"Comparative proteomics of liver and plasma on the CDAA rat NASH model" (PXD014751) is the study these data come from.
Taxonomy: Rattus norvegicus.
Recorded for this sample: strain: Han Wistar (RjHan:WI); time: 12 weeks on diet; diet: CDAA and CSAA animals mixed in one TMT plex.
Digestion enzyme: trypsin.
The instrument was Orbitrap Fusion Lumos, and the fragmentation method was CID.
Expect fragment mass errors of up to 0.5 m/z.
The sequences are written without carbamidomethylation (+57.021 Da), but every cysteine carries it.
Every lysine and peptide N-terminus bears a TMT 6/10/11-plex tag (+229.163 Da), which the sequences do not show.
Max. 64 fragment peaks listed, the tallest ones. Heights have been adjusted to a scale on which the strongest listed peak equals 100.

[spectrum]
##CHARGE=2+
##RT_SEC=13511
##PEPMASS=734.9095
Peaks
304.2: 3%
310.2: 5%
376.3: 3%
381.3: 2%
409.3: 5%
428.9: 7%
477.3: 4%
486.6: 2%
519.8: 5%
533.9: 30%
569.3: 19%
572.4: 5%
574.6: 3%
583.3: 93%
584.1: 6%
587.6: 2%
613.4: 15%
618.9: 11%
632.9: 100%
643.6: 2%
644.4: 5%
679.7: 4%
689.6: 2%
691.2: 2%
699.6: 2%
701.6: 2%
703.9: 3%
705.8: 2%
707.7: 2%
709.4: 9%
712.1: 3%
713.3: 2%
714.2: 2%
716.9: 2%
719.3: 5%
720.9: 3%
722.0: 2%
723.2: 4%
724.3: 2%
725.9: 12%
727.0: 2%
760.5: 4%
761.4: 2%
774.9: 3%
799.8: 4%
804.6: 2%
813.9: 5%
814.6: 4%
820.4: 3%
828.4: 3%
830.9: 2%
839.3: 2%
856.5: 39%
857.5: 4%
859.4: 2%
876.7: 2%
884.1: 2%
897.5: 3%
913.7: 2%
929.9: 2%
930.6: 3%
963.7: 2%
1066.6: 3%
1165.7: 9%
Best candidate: LNDHFPLVVW
Estimated confidence: 0.99
Runners-up: none close
PTMs: only the fixed ones; Elemental formula: C69[13C]4H106N15[15N]O16; Calculated mass: 1467.8077 Da; Error: -2.2 ppm; Share of listed intensity explained: 67%; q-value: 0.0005; Source protein: Fumarate hydratase, mitochondrial (Fh, P14408); Protein positions: 129-138; Protein's organism: Rattus norvegicus; Measured neutral mass: 1467.804 Da; Termini: one end was not made by the enzyme
Peak assignments: y2 at 304.2, b7^2 at 533.9, b3 at 572.4, b8^2 at 583.3, y5 at 613.4, b9^2 at 632.9, b4 at 709.4, p-H2O^2 at 725.9, y6 at 760.5, y6 13C at 761.4, a5 at 828.4, b5 at 856.5, b5 13C at 857.5, y7 at 897.5, b7 at 1066.6, b8 at 1165.7